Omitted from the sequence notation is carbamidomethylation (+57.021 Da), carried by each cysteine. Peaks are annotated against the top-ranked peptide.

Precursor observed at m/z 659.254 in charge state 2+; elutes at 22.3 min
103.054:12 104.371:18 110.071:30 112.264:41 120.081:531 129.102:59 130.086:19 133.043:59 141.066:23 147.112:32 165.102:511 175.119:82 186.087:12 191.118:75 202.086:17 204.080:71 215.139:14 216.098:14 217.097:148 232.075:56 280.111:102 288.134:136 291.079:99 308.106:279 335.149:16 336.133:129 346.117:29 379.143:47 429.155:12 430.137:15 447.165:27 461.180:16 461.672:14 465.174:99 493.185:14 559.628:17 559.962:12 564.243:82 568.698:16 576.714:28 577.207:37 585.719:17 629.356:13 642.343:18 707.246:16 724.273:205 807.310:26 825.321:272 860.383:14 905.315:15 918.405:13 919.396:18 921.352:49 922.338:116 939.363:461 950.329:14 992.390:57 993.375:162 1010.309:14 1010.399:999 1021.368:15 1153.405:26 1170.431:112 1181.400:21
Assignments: no assignments
Candidates: unidentified

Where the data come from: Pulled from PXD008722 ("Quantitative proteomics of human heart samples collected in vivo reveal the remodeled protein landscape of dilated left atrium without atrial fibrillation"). Sample species: Homo sapiens. Experimental condition: material: right atrium biopsy; clinical group: mitral valve regurgitation; fraction: 3. The protease used was trypsin. Measured on Q Exactive (HCD).